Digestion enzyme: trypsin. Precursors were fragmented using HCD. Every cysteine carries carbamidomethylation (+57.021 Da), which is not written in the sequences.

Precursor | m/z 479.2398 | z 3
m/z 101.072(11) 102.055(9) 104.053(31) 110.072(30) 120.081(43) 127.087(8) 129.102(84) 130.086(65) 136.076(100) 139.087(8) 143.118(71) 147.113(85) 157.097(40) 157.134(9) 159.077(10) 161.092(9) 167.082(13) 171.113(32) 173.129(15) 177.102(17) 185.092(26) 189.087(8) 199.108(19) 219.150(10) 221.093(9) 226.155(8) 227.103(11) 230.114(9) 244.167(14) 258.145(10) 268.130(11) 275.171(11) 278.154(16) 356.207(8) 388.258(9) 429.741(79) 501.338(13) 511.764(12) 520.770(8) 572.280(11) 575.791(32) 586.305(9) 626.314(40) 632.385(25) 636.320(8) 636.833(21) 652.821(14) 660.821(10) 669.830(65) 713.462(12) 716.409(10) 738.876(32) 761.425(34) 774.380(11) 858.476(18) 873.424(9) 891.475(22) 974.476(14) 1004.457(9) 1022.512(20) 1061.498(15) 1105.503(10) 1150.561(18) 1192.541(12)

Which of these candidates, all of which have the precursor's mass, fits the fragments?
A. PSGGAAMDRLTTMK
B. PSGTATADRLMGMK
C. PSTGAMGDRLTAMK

Choice C, PSTGAMGDRLTAMK.

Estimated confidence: confident
What each peak is: 147.113 is y1, 278.154 is y2, 891.475 is y8, 1022.512 is y9, 511.764 is y9++, 575.791 is y11++, 626.314 is y12++, 669.830 is y13++, 185.092 is b2, 129.102 is y1-H2O, 130.086 is y1-NH3, 660.821 is y13-H2O++, 167.082 is b2-H2O, 268.130 is b3-H2O, 157.097 is a2, 258.145 is a3, 230.114 is internal-TGA, 104.053 is imm(M)